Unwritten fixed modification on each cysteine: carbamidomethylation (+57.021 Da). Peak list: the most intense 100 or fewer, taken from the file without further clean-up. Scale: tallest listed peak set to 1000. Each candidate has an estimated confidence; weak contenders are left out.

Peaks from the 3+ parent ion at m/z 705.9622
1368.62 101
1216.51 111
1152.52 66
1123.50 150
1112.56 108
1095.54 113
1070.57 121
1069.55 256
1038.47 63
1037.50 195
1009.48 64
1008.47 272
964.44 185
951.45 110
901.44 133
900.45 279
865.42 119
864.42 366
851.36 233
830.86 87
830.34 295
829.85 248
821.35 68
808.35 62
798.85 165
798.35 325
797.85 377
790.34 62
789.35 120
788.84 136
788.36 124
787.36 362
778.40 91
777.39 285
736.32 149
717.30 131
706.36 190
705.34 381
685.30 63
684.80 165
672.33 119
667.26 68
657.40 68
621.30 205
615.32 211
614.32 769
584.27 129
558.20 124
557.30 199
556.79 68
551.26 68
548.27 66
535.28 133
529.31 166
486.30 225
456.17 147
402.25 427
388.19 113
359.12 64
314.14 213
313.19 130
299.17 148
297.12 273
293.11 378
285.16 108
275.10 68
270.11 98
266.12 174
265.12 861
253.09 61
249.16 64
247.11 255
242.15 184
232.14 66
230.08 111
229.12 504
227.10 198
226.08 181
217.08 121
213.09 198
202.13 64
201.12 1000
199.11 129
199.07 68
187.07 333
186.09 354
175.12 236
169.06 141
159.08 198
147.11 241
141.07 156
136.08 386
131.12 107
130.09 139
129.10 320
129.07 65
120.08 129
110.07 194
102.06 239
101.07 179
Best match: VENDPESEDHIDDEM(+15.99)LGR
Confidence in the match: confident, 99%
Lower-ranked matches: -
Modified residues: oxidation on M15
Calculated monoisotopic mass: 2114.8699 Da
Precursor error: -2.4 ppm
Intensity explained: 29%
Bonds covered: 10 of 17
Protein match: HMG box domain-containing protein (PHATRDRAFT_50240, B7GDF0)
Protein positions: 58-75
Protein's organism: Phaeodactylum tricornutum
Cleavage: one end was not made by the enzyme
Peak assignments: 201.12 is a2; 229.12 is b2; 797.85 is y14-CH4SO(2+); 787.36 is y7-CH4SO; 798.35 is y14-CH4SO(2+) M+1; 829.85 is y14(2+); 102.06 is imm. E; 175.12 is y1; 851.36 is y7; 621.30 is y5; 557.30 is y5-CH4SO; 1037.50 is y9-CH4SO; 110.07 is imm. H; 964.44 is y8; 798.85 is y14-CH4SO(2+) M+2; 736.32 is y6; 788.36 is y7-CH4SO M+1; 672.33 is y6-CH4SO; 1216.51 is y10; 821.35 is y14-NH3(2+); 551.26 is y9(2+); 667.26 is b6-NH3; 232.14 is y2; 1152.52 is y10-CH4SO; 202.13 is a2 M+1

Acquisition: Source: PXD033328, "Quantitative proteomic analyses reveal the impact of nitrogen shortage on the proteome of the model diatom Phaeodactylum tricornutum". The sample derives from Phaeodactylum tricornutum. Recorded for this sample: strain: Pt1 CCMP2561; material: cells; time: 7 days. Enzyme: trypsin. The mass spectrometer used was Q Exactive HF, with HCD as the fragmentation method.